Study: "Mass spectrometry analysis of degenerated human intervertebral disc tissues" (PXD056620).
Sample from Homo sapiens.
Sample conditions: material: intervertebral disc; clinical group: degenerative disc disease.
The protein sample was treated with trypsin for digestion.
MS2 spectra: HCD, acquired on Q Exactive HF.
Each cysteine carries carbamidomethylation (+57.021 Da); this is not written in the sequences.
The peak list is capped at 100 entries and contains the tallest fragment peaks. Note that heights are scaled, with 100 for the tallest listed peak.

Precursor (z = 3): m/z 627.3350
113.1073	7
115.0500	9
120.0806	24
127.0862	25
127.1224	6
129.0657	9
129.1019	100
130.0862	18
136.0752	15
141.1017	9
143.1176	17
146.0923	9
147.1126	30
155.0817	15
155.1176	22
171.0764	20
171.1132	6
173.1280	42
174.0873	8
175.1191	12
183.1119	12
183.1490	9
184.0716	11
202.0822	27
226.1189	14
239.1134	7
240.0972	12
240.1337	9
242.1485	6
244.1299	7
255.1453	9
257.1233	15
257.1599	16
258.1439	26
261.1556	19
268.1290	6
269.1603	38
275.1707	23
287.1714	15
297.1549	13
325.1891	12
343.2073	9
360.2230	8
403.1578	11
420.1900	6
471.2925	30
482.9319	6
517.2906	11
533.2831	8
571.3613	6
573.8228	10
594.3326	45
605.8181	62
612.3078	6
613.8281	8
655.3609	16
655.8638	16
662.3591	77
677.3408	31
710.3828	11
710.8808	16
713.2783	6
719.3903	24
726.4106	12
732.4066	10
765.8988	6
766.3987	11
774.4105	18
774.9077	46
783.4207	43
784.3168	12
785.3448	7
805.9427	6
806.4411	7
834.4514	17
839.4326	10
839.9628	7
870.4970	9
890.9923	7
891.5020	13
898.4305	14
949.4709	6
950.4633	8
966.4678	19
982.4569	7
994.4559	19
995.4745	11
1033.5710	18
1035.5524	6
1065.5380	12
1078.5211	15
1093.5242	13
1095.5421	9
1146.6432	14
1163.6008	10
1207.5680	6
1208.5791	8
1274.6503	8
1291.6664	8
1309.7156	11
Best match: GGSIQQYIYK(me)QEPVQK (confidence 0.90)
Modifications: methylation on K10 | Molecular formula: C85H134N22O26 | Precursor mass error: -0.4 ppm | Source protein: Proteoglycan 4 (PRG4, Q92954) | Position in protein: 1265-1280 | Protein's organism: Homo sapiens | Observed mass: 1878.983 Da | Order taken from the database: K10-E12, P13-V14
Matched peaks: y1 (147.1126) | y2 (275.1707) | y4 (471.2925) | y7 (870.4970) | y8 (1033.5710) | y8++ (517.2906) | y9 (1146.6432) | y9++ (573.8228) | y10 (1309.7156) | y10++ (655.3609) | y11++ (719.3903) | y12++ (783.4207) | y13++ (839.9628) | b2 (115.0500) | b3 (202.0822) | y1-H2O (129.1019) | y1-NH3 (130.0862) | y2-H2O (257.1599) | y2-NH3 (258.1439) | y6-H2O (710.3828) | y11-NH3++ (710.8808) | y12-H2O++ (774.4105) | y12-NH3++ (774.9077) | b3-H2O (184.0716) | b4-H2O (297.1549) | a3 (174.0873) | internal PVQ (325.1891) | internal QQY (420.1900) | Imm-Y (136.0752) | y10++ isotope (655.8638)